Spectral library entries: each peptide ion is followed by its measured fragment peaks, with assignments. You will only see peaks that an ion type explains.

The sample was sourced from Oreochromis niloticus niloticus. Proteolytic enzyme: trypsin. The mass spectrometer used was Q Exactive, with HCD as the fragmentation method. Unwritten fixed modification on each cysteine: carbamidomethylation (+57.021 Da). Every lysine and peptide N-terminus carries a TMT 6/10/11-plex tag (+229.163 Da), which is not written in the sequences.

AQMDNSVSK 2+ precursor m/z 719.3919
230.1698  100.0 "intact tag"
376.2746  21.2 "y1"
301.2071  16.2 "b1"
675.3336  15.5 "b4"
463.3076  13.2 "y2"
429.2652  12.4 "b2"
763.4518  10.3 "y5"
273.2118  9.9 "a1"
878.4753  7.1 "y6"
710.8790  6.7 "precursor-NH3++"
789.3778  5.4 "b5"
401.2683  5.1 "a2"
876.4050  3.6 "b6"
562.3778  3.1 "y3"
649.4053  2.8 "y4"
975.4756  2.4 "b7"
101.0713  2.4 "Q immonium"
1062.5004  2.2 "b8"
848.4121  2.0 "a6"
Estimated confidence: 99%

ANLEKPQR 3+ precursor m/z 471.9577
230.1706  100.0 "intact tag"
175.1194  85.4 "y1"
507.8224  52.3 "b5++"
379.2487  23.1 "y4++"
383.2044  19.3 "y3-NH3"
112.0874  19.1 "R-NH3 immonium"
415.2509  19.1 "b2"
657.3784  17.3 "b4"
400.2312  15.0 "y3"
102.0555  14.4 "E immonium"
158.0927  13.5 "y1-NH3"
301.2084  12.1 "b1"
528.3362  11.2 "b3"
620.3729  11.0 "b7++"
273.2130  8.5 "a1"
557.3334  6.6 "y7++"
286.1514  5.9 "y2-NH3"
Estimated confidence: 99%

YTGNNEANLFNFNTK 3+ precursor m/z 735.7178
230.1706  100.0 "intact tag"
120.0813  64.9 "F immonium"
376.2765  61.4 "y1"
136.0761  48.9 "Y immonium"
591.3683  33.6 "y3"
1093.5134  32.1 "b8"
102.0556  29.8 "E immonium"
477.3252  28.6 "y2"
665.3482  28.5 "b4"
779.3903  23.2 "b5"
852.4819  20.5 "y5"
908.4323  20.0 "b6"
738.4365  19.1 "y4"
979.4707  14.0 "b7"
999.5503  13.4 "y6"
494.2818  13.1 "b2"
393.2342  12.0 "b1"
835.4553  8.8 "y5-NH3"
982.5245  7.8 "y6-NH3"
551.3056  7.4 "b3"
574.3436  6.8 "y3-NH3"
Estimated confidence: 99%

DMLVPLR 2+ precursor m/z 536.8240
175.1193  100.0 "y1"
589.3231  61.0 "b3"
688.3919  58.2 "b4"
368.2299  43.2 "y3-NH3"
230.1705  34.2 "intact tag"
345.1978  32.8 "b1"
728.4501  31.7 "y6"
476.2389  29.3 "b2"
183.1496  20.3 "PL-CO internal"
385.2564  16.8 "y3"
211.1445  15.2 "PL internal"
158.0927  13.7 "y1-NH3"
561.3265  11.1 "a3"
271.1769  10.6 "y2-NH3"
112.0873  8.4 "R-NH3 immonium"
660.3952  8.1 "a4"
597.4102  7.0 "y5"
104.0534  6.8 "M immonium"
448.2439  5.7 "a2"
484.3253  5.7 "y4"
898.5306  5.1 "b6"
785.4471  4.3 "b5"
245.1324  3.5 "ML internal"
Estimated confidence: 99%